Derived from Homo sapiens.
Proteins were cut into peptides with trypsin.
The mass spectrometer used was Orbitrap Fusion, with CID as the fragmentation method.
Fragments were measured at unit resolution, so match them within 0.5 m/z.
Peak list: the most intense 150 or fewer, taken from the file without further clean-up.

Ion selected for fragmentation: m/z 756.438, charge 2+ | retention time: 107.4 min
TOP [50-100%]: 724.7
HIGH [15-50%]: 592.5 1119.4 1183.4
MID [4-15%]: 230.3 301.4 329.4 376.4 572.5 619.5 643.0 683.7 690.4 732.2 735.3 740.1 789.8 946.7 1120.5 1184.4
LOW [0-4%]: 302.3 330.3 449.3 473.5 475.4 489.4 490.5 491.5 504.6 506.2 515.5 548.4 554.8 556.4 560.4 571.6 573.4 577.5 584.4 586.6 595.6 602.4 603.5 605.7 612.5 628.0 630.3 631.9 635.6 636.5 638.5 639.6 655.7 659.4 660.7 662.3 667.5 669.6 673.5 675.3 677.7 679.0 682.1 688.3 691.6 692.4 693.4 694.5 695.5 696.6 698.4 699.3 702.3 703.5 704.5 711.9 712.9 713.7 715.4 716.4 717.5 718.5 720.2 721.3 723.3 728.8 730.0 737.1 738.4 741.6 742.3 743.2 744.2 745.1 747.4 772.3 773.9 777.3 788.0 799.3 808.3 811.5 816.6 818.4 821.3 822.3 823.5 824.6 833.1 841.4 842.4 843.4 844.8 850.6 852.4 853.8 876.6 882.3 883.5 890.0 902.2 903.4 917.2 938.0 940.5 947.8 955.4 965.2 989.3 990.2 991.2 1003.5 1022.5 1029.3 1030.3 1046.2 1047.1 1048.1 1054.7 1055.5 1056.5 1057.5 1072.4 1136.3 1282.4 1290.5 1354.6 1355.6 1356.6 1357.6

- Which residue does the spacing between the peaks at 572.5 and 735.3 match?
  It works out to 162.8, which fits tyrosine (Y) (residue mass 163.1).

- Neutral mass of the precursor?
  The neutral mass is 1510.861 Da, from (m/z − 1.00728) × 2.

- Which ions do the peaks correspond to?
  a1 = 301.4; b1 = 329.4; y1 = 376.4; y3 = 572.5; y3 iso1 = 573.4; y8++ = 592.5; b4-H2O = 612.5; b4 = 630.3; y4 = 735.3; parent-H2O++ = 747.4; b6 = 940.5; y8 = 1183.4; y8 iso1 = 1184.4

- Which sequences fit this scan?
  [+229.1629]-VPGFM[+15.9949]YPVK[+229.1629] - high, 98%